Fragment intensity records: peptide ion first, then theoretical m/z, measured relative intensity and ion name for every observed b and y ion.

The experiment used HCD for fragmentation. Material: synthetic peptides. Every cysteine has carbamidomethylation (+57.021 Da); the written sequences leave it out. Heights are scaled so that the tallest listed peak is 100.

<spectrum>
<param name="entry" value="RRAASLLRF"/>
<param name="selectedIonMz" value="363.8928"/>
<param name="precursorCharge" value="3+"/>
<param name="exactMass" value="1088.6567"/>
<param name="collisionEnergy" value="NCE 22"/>
<mz_values>157.108 166.086 228.146 328.204 384.746 435.271 548.355 635.388 706.425</mz_values>
<intensity_values>23 100 21 20 60 93 40 38 26</intensity_values>
<annotation>"b2++" "y1" "b4++" "b6++" "b7++" "y3" "y4" "y5" "y6"</annotation>
</spectrum>

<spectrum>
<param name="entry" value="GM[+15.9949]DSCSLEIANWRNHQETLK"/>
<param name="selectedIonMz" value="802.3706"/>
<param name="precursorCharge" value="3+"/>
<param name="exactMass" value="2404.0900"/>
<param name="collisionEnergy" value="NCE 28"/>
<mz_values>147.113 205.064 320.091 361.245 407.123 567.154 606.318 663.339 698.858 755.400 755.405 819.921 876.463 919.979 999.994 1043.510 1101.024</mz_values>
<intensity_values>10 25 17 3 11 2 2 8 19 23 23 39 27 56 54 48 100</intensity_values>
<annotation>"y1" "b2" "b3" "y3" "b4" "b5" "y9++" "y10++" "y11++" "y12++" "y6" "y13++" "y14++" "y15++" "y16++" "y17++" "y18++"</annotation>
</spectrum>

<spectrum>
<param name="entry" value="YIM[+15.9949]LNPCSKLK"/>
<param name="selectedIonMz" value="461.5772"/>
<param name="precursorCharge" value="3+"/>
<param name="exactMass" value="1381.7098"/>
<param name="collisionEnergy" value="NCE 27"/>
<mz_values>147.113 260.197 277.155 318.181 366.707 388.292 423.729 424.190 475.324 480.271 537.274 553.788 610.331 635.354 651.317 732.407 846.450 959.534</mz_values>
<intensity_values>17 12 24 1 65 4 10 29 26 9 7 100 31 16 11 72 22 8</intensity_values>
<annotation>"y1" "y2" "b2" "y5++" "y6++" "y3" "y7++" "b3" "y4" "y8++" "b4" "y9++" "y10++" "y5" "b5" "y6" "y7" "y8"</annotation>
</spectrum>

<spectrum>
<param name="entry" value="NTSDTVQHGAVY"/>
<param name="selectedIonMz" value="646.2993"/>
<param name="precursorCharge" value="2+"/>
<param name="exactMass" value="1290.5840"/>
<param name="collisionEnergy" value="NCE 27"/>
<mz_values>182.081 216.098 281.150 303.130 352.187 409.208 418.157 442.199 470.710 506.228 519.205 538.754 546.267 555.762 589.278 618.273 674.326 746.332 773.394 874.442 883.390 940.412 989.469 1011.449 1076.501 1110.517 1177.548</mz_values>
<intensity_values>57 100 48 5 1 1 9 1 5 37 6 4 24 15 4 5 14 2 13 24 4 4 37 63 98 23 4</intensity_values>
<annotation>"y1" "b2" "y2" "b3" "y3" "y4" "b4" "b8++" "b9++" "b10++" "b5" "y10++" "y5" "b11++" "y11++" "b6" "y6" "b7" "y7" "y8" "b8" "b9" "y9" "b10" "y10" "b11" "y11"</annotation>
</spectrum>

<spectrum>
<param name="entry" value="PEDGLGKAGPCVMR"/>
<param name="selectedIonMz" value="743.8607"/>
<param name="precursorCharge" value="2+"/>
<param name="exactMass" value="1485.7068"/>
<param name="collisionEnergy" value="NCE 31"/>
<mz_values>175.119 227.103 306.159 342.130 399.151 488.247 512.235 565.258 569.257 573.300 630.813 662.311 695.334 697.352 719.333 768.389 790.370 825.410 918.465 975.486 1088.570 1145.592 1181.562 1260.619</mz_values>
<intensity_values>19 20 5 33 21 4 19 6 4 36 49 22 26 22 79 21 100 5 26 99 14 24 6 20</intensity_values>
<annotation>"y1" "b2" "y2" "b3" "b4" "y9++" "b5" "y4" "b6" "y11++" "y12++" "y5" "y13++" "b7" "y6" "b8" "y7" "b9" "y8" "y9" "y10" "y11" "b12" "y12"</annotation>
</spectrum>

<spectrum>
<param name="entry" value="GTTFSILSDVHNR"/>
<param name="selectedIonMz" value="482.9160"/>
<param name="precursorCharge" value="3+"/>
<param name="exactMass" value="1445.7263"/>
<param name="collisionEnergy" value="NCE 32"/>
<mz_values>159.076 175.119 213.614 263.148 289.162 320.662 364.178 420.720 426.221 477.262 520.778 525.289 594.312 640.316 644.836 727.348 840.432 953.516 1040.548</mz_values>
<intensity_values>13 9 19 23 20 6 26 42 45 10 23 46 4 40 2 100 75 9 17</intensity_values>
<annotation>"b2" "y1" "y3++" "y4++" "y2" "y5++" "y6++" "y7++" "y3" "y8++" "y9++" "y4" "y10++" "y5" "y11++" "y6" "y7" "y8" "y9"</annotation>
</spectrum>

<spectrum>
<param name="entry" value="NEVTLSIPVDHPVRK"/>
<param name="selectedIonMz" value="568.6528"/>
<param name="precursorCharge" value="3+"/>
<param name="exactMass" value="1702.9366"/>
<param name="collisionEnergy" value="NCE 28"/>
<mz_values>147.113 244.093 303.214 343.161 444.209 474.275 499.335 530.817 574.333 630.875 636.394 644.325 681.399 730.933 751.421 850.489 947.542 1147.658</mz_values>
<intensity_values>23 71 2 35 6 60 11 16 50 32 21 2 100 60 4 3 49 5</intensity_values>
<annotation>"y1" "b2" "y2" "b3" "b4" "y8++" "y4" "y9++" "y10++" "y11++" "y5" "b6" "y12++" "y13++" "y6" "y7" "y8" "y10"</annotation>
</spectrum>

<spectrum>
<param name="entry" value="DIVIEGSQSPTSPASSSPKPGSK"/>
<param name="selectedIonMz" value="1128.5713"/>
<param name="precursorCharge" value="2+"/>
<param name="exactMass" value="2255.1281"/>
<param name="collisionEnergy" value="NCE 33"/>
<mz_values>229.118 234.145 328.187 388.219 441.271 570.313 613.367 627.335 664.346 700.399 714.367 787.431 843.918 874.463 929.457 964.982 1014.516 1042.553 1129.585 1230.632 1327.685 1414.717 1542.776 1629.808 1686.829 1815.872</mz_values>
<intensity_values>60 4 100 56 26 11 25 7 5 12 8 8 6 10 11 6 4 44 55 6 63 28 4 5 13 6</intensity_values>
<annotation>"b2" "y2" "b3" "y4" "b4" "b5" "y6" "b6" "y14++" "y7" "b7" "y8" "y18++" "y9" "b9" "y20++" "y21++" "y11" "y12" "y13" "y14" "y15" "y16" "y17" "y18" "y19"</annotation>
</spectrum>

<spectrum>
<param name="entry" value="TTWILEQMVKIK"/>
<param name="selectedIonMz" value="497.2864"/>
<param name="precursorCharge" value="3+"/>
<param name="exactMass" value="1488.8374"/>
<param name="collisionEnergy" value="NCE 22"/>
<mz_values>147.113 203.103 260.197 309.704 373.733 388.292 389.182 438.255 487.360 494.797 502.266 551.339 615.350 618.401 644.378 694.902 744.393 746.459 872.451 875.502 988.586 1003.492</mz_values>
<intensity_values>1 24 1 1 1 1 2 2 2 10 2 18 1 2 100 10 1 2 1 1 3 1</intensity_values>
<annotation>"y1" "b2" "y2" "y5++" "y6++" "y3" "b3" "y7++" "y4" "y8++" "b4" "y9++" "b5" "y5" "y10++" "y11++" "b6" "y6" "b7" "y7" "y8" "b8"</annotation>
</spectrum>